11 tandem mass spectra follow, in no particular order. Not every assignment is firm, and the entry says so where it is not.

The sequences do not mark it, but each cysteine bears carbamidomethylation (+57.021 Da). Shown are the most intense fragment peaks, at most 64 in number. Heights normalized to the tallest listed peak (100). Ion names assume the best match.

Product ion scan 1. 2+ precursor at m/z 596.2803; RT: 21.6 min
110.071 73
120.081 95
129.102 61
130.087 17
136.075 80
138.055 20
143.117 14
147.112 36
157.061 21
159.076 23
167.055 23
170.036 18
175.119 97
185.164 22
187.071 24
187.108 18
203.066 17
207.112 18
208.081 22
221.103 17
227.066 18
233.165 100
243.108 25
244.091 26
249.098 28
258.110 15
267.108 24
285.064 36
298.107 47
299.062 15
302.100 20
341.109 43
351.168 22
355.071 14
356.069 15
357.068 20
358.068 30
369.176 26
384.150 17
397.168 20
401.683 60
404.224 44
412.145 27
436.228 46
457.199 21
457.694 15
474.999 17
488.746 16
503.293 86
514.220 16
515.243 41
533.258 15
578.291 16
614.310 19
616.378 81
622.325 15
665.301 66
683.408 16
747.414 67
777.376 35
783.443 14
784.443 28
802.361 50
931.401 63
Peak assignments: -
Likeliest peptide: no confident match

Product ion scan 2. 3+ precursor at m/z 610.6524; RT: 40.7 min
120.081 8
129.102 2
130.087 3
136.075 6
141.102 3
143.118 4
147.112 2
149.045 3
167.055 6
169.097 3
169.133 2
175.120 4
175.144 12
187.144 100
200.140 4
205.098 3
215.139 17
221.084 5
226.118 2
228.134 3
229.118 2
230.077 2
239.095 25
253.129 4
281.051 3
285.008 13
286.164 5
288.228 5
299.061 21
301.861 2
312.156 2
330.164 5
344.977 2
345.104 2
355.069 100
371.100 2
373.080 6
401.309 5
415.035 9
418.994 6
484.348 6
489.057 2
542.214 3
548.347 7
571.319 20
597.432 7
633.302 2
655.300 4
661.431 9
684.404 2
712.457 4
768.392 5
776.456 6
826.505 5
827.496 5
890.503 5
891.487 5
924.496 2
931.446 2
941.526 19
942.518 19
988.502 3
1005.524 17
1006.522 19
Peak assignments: 175.120 = y1; 571.319 = y5; 286.164 = y5++; 684.404 = y6; 542.214 = b5; 655.300 = b6; 768.392 = b7; 931.446 = b8; 136.075 = Imm-Y
Likeliest peptide: STESHLLYSQLPAIDR
P(correct): 0.80

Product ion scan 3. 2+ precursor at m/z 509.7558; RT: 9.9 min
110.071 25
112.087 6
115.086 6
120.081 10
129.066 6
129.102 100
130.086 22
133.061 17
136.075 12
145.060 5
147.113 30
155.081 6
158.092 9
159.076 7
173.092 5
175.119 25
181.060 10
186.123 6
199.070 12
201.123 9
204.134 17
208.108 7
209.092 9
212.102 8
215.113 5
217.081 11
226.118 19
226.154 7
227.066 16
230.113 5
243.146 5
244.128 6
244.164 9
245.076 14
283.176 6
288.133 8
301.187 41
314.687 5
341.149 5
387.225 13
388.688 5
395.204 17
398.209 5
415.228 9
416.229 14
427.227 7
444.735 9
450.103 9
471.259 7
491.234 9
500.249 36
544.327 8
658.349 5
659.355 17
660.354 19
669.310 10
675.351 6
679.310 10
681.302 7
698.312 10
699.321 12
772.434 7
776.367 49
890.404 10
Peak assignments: -
Likeliest peptide: unassigned

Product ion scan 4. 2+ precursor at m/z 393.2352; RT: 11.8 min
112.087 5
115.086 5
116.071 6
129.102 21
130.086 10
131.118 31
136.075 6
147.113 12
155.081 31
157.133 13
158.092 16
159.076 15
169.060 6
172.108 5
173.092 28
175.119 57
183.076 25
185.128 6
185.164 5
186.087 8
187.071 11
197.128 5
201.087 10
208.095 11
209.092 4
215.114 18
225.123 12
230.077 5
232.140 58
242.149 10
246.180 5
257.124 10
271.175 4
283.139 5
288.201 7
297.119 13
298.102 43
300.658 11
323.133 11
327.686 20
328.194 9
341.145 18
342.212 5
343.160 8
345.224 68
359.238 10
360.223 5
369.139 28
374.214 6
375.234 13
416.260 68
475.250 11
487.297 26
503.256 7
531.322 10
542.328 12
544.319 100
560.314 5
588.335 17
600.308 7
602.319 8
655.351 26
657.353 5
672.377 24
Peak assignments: 175.119 = y1; 288.201 = y2; 359.238 = y3; 487.297 = y4; 544.319 = y5; 672.377 = y6; 242.149 = b2; 158.092 = y1-NH3; 342.212 = y3-NH3; 655.351 = y6-NH3; 225.123 = b2-NH3; 271.175 = a3; 257.124 = int GQA; 112.087 = Imm-R-NH3
Likeliest peptide: LQGQALR
P(correct): 0.98
PTMs: none
Intensity explained: 29%
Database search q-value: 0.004

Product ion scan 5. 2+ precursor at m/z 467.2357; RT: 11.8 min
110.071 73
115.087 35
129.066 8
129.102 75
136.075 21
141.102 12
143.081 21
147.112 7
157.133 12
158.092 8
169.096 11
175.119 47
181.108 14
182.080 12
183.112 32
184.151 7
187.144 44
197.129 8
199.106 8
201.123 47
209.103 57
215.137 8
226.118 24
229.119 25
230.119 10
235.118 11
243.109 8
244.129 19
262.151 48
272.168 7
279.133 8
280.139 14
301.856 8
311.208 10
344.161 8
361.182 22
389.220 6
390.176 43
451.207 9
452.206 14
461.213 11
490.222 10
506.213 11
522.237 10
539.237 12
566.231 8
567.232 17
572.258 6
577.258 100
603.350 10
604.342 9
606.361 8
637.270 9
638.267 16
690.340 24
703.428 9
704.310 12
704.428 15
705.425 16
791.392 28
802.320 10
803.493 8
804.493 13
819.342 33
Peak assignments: 175.119 = y1; 361.182 = y3; 490.222 = y4; 577.258 = y5; 690.340 = y6; 791.392 = y7; 143.081 = b2; 244.129 = b3; 158.092 = y1-NH3; 226.118 = b3-H2O; 115.087 = a2
Likeliest peptide: AATLSEADR
P(correct): 0.95
PTMs: none
Intensity explained: 27%
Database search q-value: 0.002

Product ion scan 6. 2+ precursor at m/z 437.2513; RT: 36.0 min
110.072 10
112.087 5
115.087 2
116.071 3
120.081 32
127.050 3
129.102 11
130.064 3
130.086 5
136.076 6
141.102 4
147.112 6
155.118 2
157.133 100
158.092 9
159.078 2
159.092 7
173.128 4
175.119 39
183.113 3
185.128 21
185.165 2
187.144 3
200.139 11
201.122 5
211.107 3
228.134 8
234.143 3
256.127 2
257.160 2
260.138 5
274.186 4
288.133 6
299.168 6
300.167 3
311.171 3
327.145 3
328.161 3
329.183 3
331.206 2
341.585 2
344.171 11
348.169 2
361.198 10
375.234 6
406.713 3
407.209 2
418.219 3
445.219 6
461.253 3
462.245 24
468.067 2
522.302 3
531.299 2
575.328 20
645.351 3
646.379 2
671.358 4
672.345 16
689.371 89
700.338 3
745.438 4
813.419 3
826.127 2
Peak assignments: 175.119 = y1; 361.198 = y2; 462.245 = y3; 575.328 = y4; 689.371 = y5; 185.128 = b2; 299.168 = b3; 158.092 = y1-NH3; 344.171 = y2-NH3; 445.219 = y3-NH3; 671.358 = y5-H2O; 672.345 = y5-NH3; 157.133 = a2; 200.139 = int IN-CO; 228.134 = int IN; 260.138 = int TW-CO; 288.133 = int TW; 311.171 = int NLT-H2O; 329.183 = int NLT; 112.087 = Imm-R-NH3; 159.092 = Imm-W
Likeliest peptide: AINLTWR
P(correct): 0.60
Next best: ALNLTWR 0.25
Mass alone cannot separate the I and L versions.

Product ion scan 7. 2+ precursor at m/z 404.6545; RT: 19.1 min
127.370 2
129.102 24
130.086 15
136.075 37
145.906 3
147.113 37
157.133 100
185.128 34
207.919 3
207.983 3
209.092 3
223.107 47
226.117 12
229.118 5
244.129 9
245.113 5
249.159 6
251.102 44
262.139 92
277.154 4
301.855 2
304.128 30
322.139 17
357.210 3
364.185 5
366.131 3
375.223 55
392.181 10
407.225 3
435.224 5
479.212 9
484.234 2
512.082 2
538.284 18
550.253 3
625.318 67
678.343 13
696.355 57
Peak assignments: -
Likeliest peptide: unidentified

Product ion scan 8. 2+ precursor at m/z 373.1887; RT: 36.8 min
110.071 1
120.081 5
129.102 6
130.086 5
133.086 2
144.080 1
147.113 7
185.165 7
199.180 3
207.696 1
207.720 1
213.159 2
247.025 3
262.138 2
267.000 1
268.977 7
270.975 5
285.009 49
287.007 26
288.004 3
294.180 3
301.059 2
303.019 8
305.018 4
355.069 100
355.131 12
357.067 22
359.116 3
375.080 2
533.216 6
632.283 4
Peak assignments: -
Likeliest peptide: unassigned

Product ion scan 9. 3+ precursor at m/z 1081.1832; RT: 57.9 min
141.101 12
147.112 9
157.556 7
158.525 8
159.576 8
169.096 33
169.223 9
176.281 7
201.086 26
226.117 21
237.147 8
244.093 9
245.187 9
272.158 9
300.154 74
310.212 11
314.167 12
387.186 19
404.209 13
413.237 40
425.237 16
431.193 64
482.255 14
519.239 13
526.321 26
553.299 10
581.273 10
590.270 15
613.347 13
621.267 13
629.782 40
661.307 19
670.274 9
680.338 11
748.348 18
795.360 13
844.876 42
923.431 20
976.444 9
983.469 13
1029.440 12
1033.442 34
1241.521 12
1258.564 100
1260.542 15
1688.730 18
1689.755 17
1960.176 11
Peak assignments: -
Likeliest peptide: not identified

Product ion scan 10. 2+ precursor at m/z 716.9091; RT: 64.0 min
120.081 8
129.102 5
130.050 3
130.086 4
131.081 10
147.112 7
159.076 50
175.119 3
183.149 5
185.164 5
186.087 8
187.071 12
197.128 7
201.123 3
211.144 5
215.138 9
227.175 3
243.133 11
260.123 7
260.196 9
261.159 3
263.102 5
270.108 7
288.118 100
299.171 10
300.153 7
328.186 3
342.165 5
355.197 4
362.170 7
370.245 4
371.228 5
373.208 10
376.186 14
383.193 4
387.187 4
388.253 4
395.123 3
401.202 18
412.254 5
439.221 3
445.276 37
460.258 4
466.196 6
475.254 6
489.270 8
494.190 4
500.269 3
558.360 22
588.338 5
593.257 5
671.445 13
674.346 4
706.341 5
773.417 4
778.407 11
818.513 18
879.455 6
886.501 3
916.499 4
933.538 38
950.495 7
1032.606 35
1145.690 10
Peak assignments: 147.112 = y1; 260.196 = y2; 388.253 = y3; 445.276 = y4; 558.360 = y5; 671.445 = y6; 818.513 = y7; 933.538 = y8; 1032.606 = y9; 1145.690 = y10; 159.076 = b2; 288.118 = b3; 401.202 = b4; 500.269 = b5; 129.102 = y1-H2O; 130.086 = y1-NH3; 370.245 = y3-H2O; 371.228 = y3-NH3; 270.108 = b3-H2O; 383.193 = b4-H2O; 131.081 = a2; 260.123 = a3; 373.208 = a4; 186.087 = int GQ; 187.071 = int GE; 215.138 = int EI-CO; 227.175 = int LL; 243.133 = int EI; 261.159 = int FL; 263.102 = int DF; 299.171 = int LGQ; 300.153 = int GEI; 328.186 = int IVD; 362.170 = int VDF; 376.186 = int DFL; 412.254 = int LLGQ; 475.254 = int IVDF; 489.270 = int DFLL; 120.081 = Imm-F
Likeliest peptide: TGEIVDFLLGQIK
P(correct): 0.99
PTMs: none
Intensity explained: 82%
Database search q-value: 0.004

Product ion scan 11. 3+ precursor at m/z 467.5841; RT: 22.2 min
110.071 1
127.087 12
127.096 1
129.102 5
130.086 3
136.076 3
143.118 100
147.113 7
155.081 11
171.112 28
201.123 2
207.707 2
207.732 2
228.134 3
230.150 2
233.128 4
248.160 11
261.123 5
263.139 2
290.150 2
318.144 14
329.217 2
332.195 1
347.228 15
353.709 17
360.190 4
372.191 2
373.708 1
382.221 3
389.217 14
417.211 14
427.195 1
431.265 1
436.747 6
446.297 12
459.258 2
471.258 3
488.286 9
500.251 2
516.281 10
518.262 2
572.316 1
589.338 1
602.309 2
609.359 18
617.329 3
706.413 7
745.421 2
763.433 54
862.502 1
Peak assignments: -
Likeliest peptide: no reliable match

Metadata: Digested with trypsin. Acquisition: HCD on Q Exactive.